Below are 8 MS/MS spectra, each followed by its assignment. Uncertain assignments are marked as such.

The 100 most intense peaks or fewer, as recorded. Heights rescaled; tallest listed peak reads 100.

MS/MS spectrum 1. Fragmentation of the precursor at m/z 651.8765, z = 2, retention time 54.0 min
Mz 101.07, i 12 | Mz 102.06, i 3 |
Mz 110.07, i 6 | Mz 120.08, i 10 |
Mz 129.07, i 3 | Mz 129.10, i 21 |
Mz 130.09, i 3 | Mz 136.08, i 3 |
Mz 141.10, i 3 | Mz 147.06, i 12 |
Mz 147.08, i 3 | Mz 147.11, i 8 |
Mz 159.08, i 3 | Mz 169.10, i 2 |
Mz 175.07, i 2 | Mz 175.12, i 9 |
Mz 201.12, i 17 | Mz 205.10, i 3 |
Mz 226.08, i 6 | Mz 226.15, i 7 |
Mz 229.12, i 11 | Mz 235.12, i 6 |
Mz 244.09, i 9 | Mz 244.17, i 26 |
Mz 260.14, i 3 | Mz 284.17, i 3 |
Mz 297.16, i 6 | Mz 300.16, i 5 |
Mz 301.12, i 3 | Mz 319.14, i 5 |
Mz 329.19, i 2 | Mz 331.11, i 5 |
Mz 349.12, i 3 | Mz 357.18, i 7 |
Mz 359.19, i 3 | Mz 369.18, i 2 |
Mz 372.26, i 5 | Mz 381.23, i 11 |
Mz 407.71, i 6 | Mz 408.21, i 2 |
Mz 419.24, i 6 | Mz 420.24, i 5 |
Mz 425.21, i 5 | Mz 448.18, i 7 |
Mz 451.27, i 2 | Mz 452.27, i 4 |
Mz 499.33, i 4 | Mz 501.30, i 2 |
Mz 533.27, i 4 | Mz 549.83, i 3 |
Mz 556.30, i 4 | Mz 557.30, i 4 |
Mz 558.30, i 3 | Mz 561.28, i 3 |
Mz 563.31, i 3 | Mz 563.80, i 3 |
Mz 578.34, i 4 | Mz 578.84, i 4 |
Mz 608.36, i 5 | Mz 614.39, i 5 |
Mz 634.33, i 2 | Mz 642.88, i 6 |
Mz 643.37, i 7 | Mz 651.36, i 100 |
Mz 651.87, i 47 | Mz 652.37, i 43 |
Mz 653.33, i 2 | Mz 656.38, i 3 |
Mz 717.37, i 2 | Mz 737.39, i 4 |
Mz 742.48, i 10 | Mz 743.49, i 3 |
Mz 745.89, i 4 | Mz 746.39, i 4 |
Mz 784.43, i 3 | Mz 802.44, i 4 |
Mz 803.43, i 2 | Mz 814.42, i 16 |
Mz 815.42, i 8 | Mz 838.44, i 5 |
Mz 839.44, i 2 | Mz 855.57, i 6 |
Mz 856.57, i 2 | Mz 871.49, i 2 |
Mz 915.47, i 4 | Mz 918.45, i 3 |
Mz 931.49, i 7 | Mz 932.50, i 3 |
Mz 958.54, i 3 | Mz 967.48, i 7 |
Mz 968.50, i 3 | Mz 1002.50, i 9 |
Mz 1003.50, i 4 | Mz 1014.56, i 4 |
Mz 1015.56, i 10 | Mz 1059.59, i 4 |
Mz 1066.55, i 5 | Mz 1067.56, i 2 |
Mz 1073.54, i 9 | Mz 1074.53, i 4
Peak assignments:
immonium E	102.06
immonium F	120.08
y1-H2O	129.10
y1-NH3	130.09
y1	147.11
b2	205.10
y2-H2O	226.15
y2	244.17
internal-GNE	301.12
b3	319.14
internal-NEI	357.18
y3	372.26
b4	448.18
internal-KLEK	499.33
y4	501.30
y9++	549.83
y10++	578.34
y10++ 13C	578.84
y5	614.39
precursor-H2O++	642.88
precursor-NH3++	643.37
precursor++	651.87
precursor++ 13C	652.37
y6	742.48
y6 13C	743.49
b7-H2O	784.43
b7	802.44
y7	855.57
y7 13C	856.57
b8	931.49
b8 13C	932.50
b9	1059.59
Putative IDs:
1. FGNEIKLEKPK, 0.99
Observed mass: 1301.738 Da
Termini: one end was not made by the enzyme
Residues whose order the peaks leave open: none

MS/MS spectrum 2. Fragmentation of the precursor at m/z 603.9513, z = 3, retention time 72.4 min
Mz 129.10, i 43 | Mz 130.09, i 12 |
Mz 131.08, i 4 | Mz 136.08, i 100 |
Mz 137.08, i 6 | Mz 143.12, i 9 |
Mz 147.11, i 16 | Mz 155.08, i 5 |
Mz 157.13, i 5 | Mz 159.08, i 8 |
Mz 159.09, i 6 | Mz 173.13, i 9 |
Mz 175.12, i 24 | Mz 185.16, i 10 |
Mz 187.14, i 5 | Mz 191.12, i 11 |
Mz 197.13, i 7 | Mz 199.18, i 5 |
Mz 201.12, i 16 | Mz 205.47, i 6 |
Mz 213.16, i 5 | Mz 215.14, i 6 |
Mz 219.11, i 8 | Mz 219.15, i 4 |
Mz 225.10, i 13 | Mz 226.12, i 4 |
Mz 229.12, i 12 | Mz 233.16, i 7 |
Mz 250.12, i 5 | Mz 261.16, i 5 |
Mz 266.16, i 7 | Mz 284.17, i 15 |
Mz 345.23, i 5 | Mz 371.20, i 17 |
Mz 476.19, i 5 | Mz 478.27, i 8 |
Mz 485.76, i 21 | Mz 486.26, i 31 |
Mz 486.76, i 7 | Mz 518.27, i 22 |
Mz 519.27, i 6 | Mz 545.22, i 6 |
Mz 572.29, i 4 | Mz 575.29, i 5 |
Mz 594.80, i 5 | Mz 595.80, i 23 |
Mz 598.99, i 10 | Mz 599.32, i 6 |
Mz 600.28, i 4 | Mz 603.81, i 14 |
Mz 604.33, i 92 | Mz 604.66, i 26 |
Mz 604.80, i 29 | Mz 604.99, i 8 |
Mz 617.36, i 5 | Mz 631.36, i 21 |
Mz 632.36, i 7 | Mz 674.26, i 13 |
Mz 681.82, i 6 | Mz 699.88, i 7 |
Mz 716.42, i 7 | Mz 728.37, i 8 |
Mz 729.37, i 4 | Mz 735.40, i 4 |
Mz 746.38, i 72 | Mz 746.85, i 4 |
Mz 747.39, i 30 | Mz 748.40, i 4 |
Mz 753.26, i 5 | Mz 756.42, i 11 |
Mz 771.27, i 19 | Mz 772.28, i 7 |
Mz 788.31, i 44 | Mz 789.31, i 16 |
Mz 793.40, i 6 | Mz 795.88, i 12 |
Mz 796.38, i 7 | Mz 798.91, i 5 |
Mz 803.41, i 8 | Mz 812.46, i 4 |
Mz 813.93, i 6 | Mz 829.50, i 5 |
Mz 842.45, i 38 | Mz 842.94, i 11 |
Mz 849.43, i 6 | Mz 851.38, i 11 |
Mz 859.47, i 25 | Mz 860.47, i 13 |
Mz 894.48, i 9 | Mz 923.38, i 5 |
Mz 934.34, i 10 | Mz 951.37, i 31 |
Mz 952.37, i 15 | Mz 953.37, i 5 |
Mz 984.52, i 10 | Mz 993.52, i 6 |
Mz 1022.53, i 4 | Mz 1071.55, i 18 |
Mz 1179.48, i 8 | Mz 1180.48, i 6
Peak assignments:
y1-H2O	129.10
y1-NH3	130.09
immonium Y	136.08
immonium Y 13C	137.08
y1	147.11
internal-LD-CO	201.12
internal-SH	225.10
internal-LD	229.12
internal-LF-CO	233.16
internal-LF	261.16
y2-H2O	266.16
y2	284.17
y3	371.20
b7++	476.19
y4	518.27
b4	545.22
y5	631.36
y5 13C	632.36
b5	674.26
y6-H2O	728.37
y6	746.38
y6 13C	747.39
y6 13C2	748.40
b6-NH3	771.27
b6-NH3 13C	772.28
b6	788.31
b6 13C	789.31
y7-NH3	842.45
y7	859.47
y7 13C	860.47
b7-NH3	934.34
b7	951.37
b7 13C	952.37
b7 13C2	953.37
y8	1022.53
b9	1179.48
b9 13C	1180.48
Putative IDs:
1. (cam)-KDDEENYLDLFSHK, 0.40
2. KDD(cam)EENYLDLFSHK, 0.15
3. KDDE(cam)ENYLDLFSHK, 0.10
Observed mass: 1808.832 Da

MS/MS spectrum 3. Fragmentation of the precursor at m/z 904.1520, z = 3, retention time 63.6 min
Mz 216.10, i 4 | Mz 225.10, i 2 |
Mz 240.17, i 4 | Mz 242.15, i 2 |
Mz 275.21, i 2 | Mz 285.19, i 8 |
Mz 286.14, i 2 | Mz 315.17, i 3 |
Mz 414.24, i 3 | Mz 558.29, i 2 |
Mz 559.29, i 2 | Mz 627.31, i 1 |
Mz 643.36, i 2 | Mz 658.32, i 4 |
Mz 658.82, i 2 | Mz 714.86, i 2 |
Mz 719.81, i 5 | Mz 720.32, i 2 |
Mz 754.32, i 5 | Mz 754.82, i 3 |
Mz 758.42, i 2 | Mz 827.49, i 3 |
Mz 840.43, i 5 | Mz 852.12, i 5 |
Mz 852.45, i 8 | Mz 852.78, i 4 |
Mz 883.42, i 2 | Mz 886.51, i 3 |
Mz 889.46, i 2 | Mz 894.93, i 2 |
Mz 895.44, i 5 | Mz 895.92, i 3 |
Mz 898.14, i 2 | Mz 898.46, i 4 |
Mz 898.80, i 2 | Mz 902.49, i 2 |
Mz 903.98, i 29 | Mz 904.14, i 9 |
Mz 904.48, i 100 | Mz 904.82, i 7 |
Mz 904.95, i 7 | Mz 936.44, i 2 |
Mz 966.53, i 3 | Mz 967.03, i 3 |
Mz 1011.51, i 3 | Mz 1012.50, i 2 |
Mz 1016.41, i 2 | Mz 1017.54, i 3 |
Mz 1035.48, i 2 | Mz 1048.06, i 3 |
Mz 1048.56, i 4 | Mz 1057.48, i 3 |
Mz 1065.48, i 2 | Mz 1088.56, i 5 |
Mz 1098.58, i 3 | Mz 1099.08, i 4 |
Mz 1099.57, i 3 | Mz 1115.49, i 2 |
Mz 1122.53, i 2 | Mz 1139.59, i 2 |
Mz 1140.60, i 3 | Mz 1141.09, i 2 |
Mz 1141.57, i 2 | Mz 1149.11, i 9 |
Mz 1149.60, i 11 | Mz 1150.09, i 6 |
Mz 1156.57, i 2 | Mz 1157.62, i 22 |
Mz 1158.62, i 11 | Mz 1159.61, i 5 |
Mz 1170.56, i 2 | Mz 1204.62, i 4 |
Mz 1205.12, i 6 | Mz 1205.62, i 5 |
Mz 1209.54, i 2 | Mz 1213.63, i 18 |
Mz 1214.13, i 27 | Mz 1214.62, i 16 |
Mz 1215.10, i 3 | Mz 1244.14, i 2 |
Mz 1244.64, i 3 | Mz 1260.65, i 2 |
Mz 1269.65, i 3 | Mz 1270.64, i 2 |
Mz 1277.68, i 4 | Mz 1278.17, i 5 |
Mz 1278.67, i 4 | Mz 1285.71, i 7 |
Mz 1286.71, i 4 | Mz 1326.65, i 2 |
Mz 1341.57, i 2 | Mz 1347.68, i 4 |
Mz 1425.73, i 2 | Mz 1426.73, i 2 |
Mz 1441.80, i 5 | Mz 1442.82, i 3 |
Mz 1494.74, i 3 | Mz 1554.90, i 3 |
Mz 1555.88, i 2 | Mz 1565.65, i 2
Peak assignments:
y2	275.21
b2	285.19
b3	414.24
y11++	643.36
y15++	827.49
y22+++	852.12
y22+++ 13C	852.45
y22+++ 13C2	852.78
precursor-H2O+++	898.14
precursor-NH3+++	898.46
precursor-NH3+++ 13C	898.80
y17++	966.53
y17++ 13C	967.03
y18++	1048.06
y18++ 13C	1048.56
b8	1057.48
b19-H2O++	1088.56
y19++	1098.58
y19++ 13C	1099.08
y10-H2O	1139.59
y10-NH3	1140.60
y20++	1149.11
b9	1156.57
y10	1157.62
y10 13C	1158.62
y21-H2O++	1204.62
y21-H2O++ 13C	1205.12
y21-H2O++ 13C2	1205.62
y21++	1213.63
y21++ 13C	1214.13
y21++ 13C2	1214.62
b10	1269.65
y22++	1277.68
y11	1285.71
y11 13C	1286.71
b11	1326.65
b12	1425.73
b12 13C	1426.73
y13	1441.80
y13 13C	1442.82
y14	1554.90
Putative IDs:
1. (cam)-VKETTYYDVLGVKPNATQEELKK, 0.65
Observed mass: 2709.434 Da

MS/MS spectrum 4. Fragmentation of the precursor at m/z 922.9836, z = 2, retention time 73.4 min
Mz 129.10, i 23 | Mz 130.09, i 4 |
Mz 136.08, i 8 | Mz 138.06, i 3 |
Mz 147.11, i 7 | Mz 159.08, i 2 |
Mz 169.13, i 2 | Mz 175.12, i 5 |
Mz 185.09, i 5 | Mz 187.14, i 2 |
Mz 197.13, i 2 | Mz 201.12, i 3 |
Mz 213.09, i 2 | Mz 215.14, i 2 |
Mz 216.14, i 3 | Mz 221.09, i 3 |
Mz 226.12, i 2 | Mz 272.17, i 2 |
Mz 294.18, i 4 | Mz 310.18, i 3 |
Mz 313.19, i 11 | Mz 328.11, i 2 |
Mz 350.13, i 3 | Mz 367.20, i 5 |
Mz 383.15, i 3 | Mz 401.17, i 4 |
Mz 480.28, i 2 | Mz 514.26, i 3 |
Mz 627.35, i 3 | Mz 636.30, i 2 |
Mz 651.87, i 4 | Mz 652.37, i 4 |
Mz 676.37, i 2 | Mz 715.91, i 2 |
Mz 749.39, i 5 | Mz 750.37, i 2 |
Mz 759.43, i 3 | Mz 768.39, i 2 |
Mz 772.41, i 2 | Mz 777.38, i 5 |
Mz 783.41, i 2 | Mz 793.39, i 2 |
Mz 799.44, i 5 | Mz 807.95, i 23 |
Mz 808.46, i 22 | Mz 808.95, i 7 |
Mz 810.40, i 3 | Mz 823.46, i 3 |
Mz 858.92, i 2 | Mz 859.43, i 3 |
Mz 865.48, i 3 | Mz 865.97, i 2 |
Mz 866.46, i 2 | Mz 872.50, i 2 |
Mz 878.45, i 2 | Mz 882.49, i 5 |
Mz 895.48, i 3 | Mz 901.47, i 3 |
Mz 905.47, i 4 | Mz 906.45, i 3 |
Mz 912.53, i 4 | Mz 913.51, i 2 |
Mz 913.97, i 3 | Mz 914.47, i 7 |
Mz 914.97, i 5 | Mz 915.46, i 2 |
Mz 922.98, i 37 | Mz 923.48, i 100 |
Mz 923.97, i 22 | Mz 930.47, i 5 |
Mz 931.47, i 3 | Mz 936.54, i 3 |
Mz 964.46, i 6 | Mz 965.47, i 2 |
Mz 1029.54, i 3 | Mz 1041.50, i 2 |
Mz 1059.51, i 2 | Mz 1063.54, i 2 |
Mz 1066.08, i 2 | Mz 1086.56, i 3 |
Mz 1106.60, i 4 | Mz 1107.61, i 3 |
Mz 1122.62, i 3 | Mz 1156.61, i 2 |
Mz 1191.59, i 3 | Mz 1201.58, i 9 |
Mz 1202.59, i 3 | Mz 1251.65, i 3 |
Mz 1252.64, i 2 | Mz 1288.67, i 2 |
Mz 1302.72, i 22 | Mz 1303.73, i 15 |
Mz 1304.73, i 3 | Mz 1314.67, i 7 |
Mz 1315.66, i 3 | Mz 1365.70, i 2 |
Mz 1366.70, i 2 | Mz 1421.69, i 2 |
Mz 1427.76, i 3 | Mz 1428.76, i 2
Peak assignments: no ion series assigned
Putative IDs: unknown
Observed mass: 1843.953 Da

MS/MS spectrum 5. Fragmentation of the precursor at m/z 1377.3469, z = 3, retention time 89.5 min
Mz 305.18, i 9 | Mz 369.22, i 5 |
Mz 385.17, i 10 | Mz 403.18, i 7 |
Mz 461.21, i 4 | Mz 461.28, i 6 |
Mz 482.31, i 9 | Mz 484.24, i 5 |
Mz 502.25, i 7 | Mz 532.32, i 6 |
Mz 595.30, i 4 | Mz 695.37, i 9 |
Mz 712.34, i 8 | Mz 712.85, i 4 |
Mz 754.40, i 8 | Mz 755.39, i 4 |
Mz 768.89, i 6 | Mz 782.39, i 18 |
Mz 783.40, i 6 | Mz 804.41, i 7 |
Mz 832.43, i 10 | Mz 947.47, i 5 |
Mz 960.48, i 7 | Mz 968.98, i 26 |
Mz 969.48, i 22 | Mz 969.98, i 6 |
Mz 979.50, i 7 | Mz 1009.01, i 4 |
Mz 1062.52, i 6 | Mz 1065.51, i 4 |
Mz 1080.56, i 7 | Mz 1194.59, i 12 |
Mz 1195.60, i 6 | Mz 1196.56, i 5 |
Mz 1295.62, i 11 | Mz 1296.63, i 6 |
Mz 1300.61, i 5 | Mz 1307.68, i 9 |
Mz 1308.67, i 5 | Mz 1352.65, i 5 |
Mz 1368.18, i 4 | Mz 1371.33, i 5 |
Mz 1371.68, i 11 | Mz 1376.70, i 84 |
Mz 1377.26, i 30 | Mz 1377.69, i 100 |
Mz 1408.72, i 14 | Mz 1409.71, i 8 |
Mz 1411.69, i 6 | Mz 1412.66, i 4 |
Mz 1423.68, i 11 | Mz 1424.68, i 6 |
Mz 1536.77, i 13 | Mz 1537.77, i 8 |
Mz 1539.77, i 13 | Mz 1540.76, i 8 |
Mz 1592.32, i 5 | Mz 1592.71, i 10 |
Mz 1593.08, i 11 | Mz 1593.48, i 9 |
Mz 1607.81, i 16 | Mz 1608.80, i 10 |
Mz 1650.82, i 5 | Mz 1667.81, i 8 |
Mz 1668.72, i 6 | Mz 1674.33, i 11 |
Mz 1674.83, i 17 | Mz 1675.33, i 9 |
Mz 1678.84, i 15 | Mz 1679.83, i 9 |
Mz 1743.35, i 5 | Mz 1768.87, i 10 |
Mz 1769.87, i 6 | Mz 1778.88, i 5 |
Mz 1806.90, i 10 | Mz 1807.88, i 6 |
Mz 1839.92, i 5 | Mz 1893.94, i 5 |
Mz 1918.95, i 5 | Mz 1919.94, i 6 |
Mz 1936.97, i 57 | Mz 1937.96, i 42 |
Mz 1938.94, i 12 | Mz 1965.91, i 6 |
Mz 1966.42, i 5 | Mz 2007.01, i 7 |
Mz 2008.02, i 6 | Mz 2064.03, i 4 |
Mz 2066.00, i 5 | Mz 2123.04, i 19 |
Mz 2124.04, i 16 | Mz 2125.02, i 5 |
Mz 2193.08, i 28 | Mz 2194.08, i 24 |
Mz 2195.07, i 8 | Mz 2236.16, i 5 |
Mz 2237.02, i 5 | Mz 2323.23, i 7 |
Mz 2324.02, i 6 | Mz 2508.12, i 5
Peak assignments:
y3	305.18
b4	461.21
y5	461.28
y6	532.32
y7	695.37
b14++	712.34
b14++ 13C	712.85
a7	754.40
b15++	768.89
b7	782.39
b7 13C	783.40
b16++	804.41
y8	832.43
b19++	947.47
y18-NH3++	960.48
y18++	968.98
y18++ 13C	969.48
y18++ 13C2	969.98
y9	979.50
b10	1065.51
y10	1080.56
y11	1194.59
y11 13C	1195.60
b11	1196.56
b12	1295.62
y12	1307.68
y12 13C	1308.67
b13	1352.65
precursor-NH3+++	1371.33
precursor-NH3+++ 13C	1371.68
y13	1408.72
b28++	1411.69
b14	1423.68
b14 13C	1424.68
b15	1536.77
b15 13C	1537.77
y14	1539.77
b16	1607.81
b16 13C	1608.80
y15-NH3	1650.82
y15	1667.81
y33++	1674.33
y33++ 13C	1674.83
y33++ 13C2	1675.33
b17	1678.84
b17 13C	1679.83
y16	1768.87
y16 13C	1769.87
b18	1806.90
y17	1839.92
b19	1893.94
y18-H2O	1918.95
y18-H2O 13C	1919.94
y18	1936.97
b20	2007.01
b20 13C	2008.02
b21	2064.03
y19	2066.00
y20	2123.04
y20 13C	2124.04
b22	2193.08
b22 13C	2194.08
b22 13C2	2195.07
Putative IDs:
1. FNQAIAHPGEMVGALAAQSLGEPATQMTLNTFHYAGVSAK isolated at M+1, 0.99
Observed mass: 4129.019 Da (M+1 peak)
Residues whose order the peaks leave open: F1-A4, I5-H7, P8-E10, G36-V37, S38-K40

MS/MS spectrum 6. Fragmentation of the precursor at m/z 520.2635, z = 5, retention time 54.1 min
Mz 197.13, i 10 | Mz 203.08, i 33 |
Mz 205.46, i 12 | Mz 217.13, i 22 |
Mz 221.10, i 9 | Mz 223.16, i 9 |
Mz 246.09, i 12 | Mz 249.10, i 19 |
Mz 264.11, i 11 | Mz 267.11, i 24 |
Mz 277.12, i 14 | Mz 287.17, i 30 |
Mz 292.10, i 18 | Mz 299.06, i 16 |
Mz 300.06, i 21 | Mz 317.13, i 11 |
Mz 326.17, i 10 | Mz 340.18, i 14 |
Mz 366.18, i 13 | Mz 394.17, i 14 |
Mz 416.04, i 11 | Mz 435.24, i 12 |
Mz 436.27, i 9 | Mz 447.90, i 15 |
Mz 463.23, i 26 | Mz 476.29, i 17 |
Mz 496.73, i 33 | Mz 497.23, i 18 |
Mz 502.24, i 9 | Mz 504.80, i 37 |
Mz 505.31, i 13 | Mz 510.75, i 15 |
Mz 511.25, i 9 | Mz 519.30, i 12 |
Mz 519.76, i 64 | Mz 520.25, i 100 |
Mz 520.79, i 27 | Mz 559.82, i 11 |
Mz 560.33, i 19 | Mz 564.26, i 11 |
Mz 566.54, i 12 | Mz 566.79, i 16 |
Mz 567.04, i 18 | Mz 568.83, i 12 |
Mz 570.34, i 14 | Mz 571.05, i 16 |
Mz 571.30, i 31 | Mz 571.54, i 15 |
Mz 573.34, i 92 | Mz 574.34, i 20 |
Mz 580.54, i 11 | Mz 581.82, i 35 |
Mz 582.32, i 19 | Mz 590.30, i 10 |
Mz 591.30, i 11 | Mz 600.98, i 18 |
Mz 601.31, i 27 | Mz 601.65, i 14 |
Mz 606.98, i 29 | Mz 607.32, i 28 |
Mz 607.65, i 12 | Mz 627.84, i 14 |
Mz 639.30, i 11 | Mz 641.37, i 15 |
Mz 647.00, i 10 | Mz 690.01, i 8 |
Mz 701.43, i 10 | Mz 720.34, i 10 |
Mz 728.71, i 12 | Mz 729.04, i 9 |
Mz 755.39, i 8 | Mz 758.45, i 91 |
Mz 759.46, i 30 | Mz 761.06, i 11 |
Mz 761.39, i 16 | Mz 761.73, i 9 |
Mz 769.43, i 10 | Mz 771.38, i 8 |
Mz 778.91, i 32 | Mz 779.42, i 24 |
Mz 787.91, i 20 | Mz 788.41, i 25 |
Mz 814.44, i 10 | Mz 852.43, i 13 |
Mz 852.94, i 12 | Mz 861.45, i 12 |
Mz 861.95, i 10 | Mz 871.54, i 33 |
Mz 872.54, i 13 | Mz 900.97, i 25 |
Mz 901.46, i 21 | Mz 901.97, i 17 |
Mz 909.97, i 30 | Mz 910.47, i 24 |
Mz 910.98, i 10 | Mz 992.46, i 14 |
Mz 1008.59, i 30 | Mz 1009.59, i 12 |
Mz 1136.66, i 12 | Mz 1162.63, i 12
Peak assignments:
internal-PV	197.13
b2	203.08
internal-MN	246.09
internal-EH-H2O	249.10
internal-EH	267.11
y5++	287.17
b3	317.13
internal-PVE	326.17
internal-VEH	366.18
y8++	436.27
internal-PVEH	463.23
y4	476.29
y9++	504.80
y10-H2O++	559.82
y10-NH3++	560.33
y10++	568.83
y5	573.34
y5 13C	574.34
y17+++	606.98
y17+++ 13C	607.32
y17+++ 13C2	607.65
y6	701.43
y20+++	728.71
y20+++ 13C	729.04
y7	758.45
y7 13C	759.46
y21+++	761.06
y21+++ 13C	761.39
y21+++ 13C2	761.73
y15-H2O++	778.91
y15++	787.91
y15++ 13C	788.41
y16-H2O++	852.43
y16-NH3++	852.94
y16++	861.45
y16++ 13C	861.95
y8	871.54
y8 13C	872.54
y17-H2O++	900.97
y17-H2O++ 13C	901.46
y17-H2O++ 13C2	901.97
y17++	909.97
y17++ 13C	910.47
y17++ 13C2	910.98
y9	1008.59
y9 13C	1009.59
y10	1136.66
Putative IDs:
1. AMNPVEHPFGGGNH(ox)QHIGKPSTIR, 0.95
Observed mass: 2596.281 Da
Termini: one end was not made by the enzyme
Residues whose order the peaks leave open: A1-M2, V5-H7, G10-H14, S21-R24

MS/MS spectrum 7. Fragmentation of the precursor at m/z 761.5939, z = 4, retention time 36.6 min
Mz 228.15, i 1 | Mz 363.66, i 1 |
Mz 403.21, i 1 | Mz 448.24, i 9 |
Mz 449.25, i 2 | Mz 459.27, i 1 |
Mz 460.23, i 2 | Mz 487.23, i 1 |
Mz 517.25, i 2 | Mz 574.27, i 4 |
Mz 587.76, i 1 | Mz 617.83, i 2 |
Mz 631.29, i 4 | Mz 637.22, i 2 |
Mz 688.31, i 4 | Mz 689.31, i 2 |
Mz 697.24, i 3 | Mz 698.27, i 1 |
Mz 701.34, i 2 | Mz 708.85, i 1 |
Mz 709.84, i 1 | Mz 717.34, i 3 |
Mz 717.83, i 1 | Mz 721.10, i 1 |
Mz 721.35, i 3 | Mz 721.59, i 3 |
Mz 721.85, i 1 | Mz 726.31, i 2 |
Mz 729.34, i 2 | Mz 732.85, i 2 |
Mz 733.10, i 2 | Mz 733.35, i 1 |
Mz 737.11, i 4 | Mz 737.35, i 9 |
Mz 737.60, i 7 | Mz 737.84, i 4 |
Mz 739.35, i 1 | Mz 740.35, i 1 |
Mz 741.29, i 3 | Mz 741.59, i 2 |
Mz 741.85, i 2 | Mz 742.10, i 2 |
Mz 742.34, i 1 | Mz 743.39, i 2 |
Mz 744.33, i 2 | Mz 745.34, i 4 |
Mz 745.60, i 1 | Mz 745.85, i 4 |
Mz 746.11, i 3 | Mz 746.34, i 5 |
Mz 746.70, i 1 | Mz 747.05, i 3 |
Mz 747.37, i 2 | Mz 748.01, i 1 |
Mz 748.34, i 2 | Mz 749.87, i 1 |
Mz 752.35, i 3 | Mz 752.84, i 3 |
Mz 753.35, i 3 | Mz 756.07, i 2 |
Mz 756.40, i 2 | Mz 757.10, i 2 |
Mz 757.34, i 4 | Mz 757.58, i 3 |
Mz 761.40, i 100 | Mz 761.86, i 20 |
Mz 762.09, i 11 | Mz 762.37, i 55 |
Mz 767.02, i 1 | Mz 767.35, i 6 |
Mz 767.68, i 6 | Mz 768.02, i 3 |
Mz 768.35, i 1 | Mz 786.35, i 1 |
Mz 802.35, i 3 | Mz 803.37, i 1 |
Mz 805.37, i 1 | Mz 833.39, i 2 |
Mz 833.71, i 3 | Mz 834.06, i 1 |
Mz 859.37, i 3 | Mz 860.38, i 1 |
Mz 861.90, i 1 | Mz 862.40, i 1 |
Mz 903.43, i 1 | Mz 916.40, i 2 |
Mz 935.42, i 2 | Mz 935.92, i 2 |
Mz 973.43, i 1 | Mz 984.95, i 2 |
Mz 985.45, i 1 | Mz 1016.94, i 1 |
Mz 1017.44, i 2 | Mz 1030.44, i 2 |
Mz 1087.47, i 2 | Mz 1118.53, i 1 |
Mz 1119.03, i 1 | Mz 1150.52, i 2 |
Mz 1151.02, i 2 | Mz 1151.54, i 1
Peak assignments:
b2	228.15
b6-H2O++	363.66
y5	403.21
b4-H3PO4	448.24
b4-H3PO4 13C	449.25
y6	460.23
y7	517.25
y8	574.27
y18++	587.76
y9	631.29
y10	688.31
y10 13C	689.31
b6-H2O	726.31
precursor-H3PO4++++	737.11
b7-H3PO4	743.39
b6	744.33
y11	745.34
b22+++	748.01
precursor-H2O++++	757.10
precursor-NH3++++	757.34
precursor-NH3++++ 13C	757.58
b23+++	767.02
y28+++	767.35
y28+++ 13C	767.68
y28+++ 13C2	768.02
y28+++ 13C3	768.35
y12	802.35
y22++	833.39
y13	859.37
y13 13C	860.38
y23++	861.90
y23++ 13C	862.40
y14	916.40
b16++	935.42
b16++ 13C	935.92
y15	973.43
y25++	1016.94
y25++ 13C	1017.44
y16	1030.44
y17	1087.47
y28-CH4SO++	1118.53
y28-CH4SO++ 13C	1119.03
y28++	1150.52
y28++ 13C	1151.02
Putative IDs:
1. RAHT(ph)PTPGIYM(ox)GRPTHSGGGGGGGGGGGGGGGGR, 0.75
Observed mass: 3042.346 Da

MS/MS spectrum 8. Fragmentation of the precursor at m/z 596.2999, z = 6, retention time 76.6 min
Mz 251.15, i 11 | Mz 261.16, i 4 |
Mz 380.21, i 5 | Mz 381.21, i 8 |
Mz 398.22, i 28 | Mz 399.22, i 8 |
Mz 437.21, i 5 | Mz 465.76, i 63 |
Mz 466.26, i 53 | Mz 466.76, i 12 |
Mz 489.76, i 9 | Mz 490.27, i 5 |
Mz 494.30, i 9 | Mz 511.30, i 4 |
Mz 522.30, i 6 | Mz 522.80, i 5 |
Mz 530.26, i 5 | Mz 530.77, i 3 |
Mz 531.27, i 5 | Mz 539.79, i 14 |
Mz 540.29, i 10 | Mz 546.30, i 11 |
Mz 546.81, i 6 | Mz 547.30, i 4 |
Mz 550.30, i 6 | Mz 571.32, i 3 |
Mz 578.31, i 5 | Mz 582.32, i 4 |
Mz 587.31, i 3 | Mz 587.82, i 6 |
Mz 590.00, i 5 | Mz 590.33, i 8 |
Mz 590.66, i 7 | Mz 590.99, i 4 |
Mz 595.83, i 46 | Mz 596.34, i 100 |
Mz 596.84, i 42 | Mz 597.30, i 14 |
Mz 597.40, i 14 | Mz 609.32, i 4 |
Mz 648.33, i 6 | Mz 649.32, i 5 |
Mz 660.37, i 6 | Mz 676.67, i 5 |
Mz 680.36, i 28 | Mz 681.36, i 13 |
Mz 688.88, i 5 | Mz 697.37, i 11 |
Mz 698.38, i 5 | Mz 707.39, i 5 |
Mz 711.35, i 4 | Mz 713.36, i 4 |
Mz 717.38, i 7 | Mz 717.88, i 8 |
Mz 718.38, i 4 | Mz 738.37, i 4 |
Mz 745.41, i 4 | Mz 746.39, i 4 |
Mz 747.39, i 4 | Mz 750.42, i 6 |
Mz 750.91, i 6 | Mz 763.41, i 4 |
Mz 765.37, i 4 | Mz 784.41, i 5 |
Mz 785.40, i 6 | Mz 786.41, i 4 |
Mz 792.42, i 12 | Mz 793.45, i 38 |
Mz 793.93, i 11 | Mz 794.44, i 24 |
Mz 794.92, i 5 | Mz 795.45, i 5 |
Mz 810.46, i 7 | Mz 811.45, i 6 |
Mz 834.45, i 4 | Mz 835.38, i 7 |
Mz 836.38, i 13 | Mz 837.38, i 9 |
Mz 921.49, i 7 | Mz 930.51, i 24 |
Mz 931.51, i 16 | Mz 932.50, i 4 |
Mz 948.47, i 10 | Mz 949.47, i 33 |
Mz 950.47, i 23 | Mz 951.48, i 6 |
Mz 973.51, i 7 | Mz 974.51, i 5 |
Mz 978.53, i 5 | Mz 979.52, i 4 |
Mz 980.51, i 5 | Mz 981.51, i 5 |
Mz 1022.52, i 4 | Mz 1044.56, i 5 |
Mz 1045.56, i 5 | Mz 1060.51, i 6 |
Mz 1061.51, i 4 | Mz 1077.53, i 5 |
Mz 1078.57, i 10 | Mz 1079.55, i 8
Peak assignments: no ion series assigned
Putative IDs: no confident match
Observed mass: 3571.756 Da

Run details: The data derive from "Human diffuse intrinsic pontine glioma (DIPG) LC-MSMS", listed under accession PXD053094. Organism(s): Homo sapiens. Sample conditions: material: anti-Flag immunoprecipitate from whole-cell lysate; extract: Flag affinity pull-down, SDS-PAGE gel bands. Enzymatic digestion was performed using trypsin. Fragment spectra were generated by HCD and measured on Q Exactive HF.